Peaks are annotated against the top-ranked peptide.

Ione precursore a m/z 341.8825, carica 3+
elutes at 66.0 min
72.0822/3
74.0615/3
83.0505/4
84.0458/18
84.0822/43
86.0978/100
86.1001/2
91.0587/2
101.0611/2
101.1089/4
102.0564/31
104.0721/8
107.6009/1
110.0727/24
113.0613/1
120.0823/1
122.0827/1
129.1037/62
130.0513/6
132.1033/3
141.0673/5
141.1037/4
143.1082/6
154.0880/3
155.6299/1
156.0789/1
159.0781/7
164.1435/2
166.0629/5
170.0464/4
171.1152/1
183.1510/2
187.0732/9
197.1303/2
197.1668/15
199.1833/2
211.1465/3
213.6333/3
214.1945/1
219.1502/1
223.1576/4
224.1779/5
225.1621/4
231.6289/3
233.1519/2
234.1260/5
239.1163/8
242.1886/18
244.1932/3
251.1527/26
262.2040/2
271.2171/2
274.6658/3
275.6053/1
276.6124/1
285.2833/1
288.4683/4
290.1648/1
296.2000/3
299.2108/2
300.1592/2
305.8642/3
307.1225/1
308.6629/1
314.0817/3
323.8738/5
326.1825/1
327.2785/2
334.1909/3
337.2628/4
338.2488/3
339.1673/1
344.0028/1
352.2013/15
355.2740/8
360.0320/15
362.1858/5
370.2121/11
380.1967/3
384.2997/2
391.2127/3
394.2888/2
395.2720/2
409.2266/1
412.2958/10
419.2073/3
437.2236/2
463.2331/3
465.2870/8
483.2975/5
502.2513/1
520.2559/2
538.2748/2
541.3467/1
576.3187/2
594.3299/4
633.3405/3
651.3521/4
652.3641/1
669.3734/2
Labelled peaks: y1 +L = 132.10, y2 +T = 233.15, y3 +H = 370.21, y4 +L = 483.30, b2 +KL = 242.19, b3 +L = 355.27, b4 +G = 412.30, y3-H2O = 352.20, y4-H2O = 465.29, y5-H2O = 594.33, y6-H2O = 651.35, y6-H2O^2+ = 326.18, b2-H2O = 224.18, b2-NH3 = 225.16, b3-H2O = 337.26, b3-NH3 = 338.25, b4-H2O = 394.29, b4-NH3 = 395.27, a1 = 101.11, a2 = 214.19, a3 = 327.28, a4 = 384.30, int. LGE = 300.16, int. ELH-H2O = 362.19, int. ELH = 380.20, int. GELH = 437.22, T immonium = 74.06, E-H2O immonium = 84.05, K-NH3 immonium = 84.08, L/I immonium = 86.10, E immonium = 102.06, H immonium = 110.07, y6-H2O 13C = 652.36
Shortlist:
  KLLGELHTL, probability 99%
Formula: C47H82N12O13
Theoretical neutral mass: 1022.6124 Da
Mass error: +12.9 ppm
Matched intensity: 54%
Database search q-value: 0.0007
Source protein: Pericentriolar material 1 protein (PCM1, Q15154)
Position in protein: 412-420
Precursor neutral mass: 1022.626 Da
Order taken from the database: K1-L2

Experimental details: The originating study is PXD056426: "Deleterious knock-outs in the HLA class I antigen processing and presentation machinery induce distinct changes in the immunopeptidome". Taxon: Homo sapiens. No protease was added before measurement. Tandem mass spectra were obtained on Q Exactive HF by means of HCD fragmentation.